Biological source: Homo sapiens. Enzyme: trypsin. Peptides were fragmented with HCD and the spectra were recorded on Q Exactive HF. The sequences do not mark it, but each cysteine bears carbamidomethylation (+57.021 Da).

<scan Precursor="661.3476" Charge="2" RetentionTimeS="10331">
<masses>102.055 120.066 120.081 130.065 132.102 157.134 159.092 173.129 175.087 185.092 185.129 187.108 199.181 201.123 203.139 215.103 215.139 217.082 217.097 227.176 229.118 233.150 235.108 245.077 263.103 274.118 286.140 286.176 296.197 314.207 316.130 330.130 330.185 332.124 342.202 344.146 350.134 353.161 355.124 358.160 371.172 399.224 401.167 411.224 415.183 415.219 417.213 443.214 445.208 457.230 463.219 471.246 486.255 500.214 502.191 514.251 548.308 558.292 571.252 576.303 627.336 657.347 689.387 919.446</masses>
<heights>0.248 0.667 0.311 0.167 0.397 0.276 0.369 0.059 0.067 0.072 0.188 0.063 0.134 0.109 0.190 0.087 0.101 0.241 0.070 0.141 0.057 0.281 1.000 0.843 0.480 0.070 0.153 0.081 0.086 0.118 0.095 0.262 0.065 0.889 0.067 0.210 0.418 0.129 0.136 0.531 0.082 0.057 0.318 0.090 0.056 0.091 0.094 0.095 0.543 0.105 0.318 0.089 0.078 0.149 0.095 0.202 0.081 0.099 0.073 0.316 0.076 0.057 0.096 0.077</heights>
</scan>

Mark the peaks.
- y1 +T, 120.066
- y2 +I, 233.150
- b2 +DF, 263.103
- b3 +S, 350.134
- b4 +L, 463.219
- b5 +I, 576.303
- b6 +L, 689.387
- b8 +DD, 919.446
- y1-H2O, 102.055
- y2-H2O, 215.139
- y3-H2O, 286.176
- b3-H2O, 332.124
- b4-H2O, 445.208
- b5-H2O, 558.292
- a2, 235.108
- a5, 548.308
- int AI-CO, 157.134
- int SL-CO, 173.129
- int AI, 185.129
- int DV-CO, 187.108
- int LI-CO, 199.181
- int SL, 201.123
- int DV, 215.103
- int LI, 227.176
- int LD, 229.118
- int DVA, 286.140
- int SLI-H2O, 296.197
- int SLI, 314.207
- int DDV, 330.130
- int ILD, 342.202
- int LDD, 344.146
- int DVAI, 399.224
- int DDVA, 401.167
- int LDDV, 443.214
- int ILDD, 457.230
- imm(F), 120.081

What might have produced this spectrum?
DFSLILDDVAIT - 0.99

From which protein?
Prohibitin-2 (PHB2, Q99623), residues 174 to 185.